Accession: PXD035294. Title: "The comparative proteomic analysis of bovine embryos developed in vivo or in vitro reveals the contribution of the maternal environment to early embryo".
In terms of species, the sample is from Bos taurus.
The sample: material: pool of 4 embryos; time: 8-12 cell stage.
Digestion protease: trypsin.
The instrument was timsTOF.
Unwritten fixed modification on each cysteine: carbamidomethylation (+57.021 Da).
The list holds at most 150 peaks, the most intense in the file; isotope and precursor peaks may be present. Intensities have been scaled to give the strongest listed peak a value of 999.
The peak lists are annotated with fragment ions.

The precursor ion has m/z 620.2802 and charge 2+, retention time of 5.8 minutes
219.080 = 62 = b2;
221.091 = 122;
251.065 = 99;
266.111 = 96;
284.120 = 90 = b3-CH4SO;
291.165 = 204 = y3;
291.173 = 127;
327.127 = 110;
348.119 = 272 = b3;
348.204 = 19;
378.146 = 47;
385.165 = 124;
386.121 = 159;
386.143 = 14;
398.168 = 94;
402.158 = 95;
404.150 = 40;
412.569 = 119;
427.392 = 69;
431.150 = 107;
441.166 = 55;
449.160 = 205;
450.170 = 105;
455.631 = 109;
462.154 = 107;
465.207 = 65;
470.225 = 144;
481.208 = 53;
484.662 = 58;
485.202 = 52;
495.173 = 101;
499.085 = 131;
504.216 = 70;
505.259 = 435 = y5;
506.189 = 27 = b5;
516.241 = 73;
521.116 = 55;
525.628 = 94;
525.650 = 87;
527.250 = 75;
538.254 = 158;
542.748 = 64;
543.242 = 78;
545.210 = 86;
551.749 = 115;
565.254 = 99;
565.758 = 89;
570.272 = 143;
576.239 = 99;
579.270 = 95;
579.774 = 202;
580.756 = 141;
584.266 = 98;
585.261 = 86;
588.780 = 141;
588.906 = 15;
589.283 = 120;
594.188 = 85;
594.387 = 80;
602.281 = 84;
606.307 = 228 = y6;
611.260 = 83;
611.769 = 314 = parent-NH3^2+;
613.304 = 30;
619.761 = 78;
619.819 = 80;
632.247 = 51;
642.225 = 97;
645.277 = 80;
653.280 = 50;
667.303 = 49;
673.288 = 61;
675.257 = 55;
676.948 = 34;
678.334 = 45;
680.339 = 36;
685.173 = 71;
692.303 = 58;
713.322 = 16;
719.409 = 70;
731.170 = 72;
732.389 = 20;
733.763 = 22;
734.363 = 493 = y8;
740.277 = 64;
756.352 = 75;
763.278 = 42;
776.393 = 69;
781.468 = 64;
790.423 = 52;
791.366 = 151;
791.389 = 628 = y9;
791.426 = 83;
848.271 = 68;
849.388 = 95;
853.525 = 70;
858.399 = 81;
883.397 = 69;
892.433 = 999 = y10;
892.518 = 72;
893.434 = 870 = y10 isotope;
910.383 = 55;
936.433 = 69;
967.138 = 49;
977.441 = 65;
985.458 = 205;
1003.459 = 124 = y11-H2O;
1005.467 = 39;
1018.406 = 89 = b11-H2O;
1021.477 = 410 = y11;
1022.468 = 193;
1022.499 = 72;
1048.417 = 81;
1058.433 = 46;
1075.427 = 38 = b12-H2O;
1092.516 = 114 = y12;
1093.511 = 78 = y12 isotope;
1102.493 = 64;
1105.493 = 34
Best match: M[+15.9949]AETGGATDVSGK
Match probability: 99%
Modifications: oxidation on M1; Precursor mass error: +0.8 ppm; Explained intensity: 40%; From protein: Poly [ADP-ribose] polymerase (PARP1, A0A3Q1MVZ1); Organism: Bos taurus; Stretches of unproven order: G6-A7, D9-V10, S11-K13